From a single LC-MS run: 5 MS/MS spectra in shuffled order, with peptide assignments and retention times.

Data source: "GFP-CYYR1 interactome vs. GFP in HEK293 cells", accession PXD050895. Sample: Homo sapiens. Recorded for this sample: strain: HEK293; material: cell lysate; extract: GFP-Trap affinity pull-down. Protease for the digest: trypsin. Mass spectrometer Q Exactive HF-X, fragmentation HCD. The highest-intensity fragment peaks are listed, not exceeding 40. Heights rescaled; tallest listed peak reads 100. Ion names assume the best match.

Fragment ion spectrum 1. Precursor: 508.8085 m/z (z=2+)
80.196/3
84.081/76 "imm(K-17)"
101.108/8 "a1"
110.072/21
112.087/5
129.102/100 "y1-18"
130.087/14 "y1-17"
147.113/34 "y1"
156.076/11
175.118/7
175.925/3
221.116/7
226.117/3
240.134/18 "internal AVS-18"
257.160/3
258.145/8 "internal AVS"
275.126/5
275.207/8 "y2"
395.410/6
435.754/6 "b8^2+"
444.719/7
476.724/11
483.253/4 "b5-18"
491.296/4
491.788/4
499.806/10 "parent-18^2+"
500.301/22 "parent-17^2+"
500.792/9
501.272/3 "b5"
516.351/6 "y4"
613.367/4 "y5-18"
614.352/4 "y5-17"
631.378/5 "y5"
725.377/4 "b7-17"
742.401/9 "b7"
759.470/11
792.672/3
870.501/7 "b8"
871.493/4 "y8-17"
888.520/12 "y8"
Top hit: KAVSDQLKK (almost certain, 98%)
Retention time: 14.5 min

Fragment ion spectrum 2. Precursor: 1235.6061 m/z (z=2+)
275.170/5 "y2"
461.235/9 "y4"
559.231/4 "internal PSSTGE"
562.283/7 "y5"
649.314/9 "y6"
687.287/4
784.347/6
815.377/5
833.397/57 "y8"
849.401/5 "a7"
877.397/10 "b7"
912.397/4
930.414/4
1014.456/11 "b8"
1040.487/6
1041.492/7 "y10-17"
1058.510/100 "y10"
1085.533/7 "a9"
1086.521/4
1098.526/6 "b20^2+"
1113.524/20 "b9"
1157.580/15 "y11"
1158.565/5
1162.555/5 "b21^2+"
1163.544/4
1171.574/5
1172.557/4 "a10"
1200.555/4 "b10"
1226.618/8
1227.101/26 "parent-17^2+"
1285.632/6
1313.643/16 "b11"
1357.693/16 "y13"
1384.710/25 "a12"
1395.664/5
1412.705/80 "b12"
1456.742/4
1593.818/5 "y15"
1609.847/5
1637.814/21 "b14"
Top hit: RENFCNIHVSLVPQPSSTGEQK (almost certain, 99%)
Retention time: 52.8 min

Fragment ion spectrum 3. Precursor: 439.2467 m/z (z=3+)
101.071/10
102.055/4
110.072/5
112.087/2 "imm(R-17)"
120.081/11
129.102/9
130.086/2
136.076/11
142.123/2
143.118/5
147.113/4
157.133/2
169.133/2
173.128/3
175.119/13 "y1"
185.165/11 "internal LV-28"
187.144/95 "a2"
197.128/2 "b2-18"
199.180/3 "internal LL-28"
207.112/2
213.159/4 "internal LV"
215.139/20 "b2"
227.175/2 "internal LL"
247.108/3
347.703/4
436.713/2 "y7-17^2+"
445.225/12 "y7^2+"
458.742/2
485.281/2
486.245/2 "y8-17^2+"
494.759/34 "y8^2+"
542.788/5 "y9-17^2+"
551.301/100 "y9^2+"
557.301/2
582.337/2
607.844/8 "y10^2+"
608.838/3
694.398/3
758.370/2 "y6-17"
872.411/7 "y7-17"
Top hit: TLLVNNNRICR (almost certain, 99%)
Retention time: 34.3 min

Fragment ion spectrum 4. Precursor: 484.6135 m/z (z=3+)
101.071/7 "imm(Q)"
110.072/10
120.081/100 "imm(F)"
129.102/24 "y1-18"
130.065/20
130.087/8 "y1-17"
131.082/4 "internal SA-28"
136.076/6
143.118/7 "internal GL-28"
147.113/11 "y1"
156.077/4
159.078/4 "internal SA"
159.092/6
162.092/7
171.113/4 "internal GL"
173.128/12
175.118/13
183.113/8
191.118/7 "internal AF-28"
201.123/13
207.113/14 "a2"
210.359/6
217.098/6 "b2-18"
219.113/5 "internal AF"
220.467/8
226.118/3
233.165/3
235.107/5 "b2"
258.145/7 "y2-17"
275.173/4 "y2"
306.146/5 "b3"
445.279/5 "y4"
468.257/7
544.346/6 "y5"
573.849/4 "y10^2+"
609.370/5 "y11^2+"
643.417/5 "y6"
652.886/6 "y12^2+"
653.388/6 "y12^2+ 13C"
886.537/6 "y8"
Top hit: FSAFLDKVVGLQK (almost certain, 99%)
Retention time: 65.8 min

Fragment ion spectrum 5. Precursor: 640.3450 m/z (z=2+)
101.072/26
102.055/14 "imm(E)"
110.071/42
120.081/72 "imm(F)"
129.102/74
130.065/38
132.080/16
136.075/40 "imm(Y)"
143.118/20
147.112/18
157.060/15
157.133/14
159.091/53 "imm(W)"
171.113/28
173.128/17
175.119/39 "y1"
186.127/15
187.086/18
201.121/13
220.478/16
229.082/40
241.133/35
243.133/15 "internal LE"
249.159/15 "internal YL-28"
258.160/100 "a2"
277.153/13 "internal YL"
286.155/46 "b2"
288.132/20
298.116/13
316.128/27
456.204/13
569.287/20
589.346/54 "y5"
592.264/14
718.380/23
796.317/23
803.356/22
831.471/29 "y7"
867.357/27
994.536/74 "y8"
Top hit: WVYLEPIFGR (almost certain, 99%)
Retention time: 84.3 min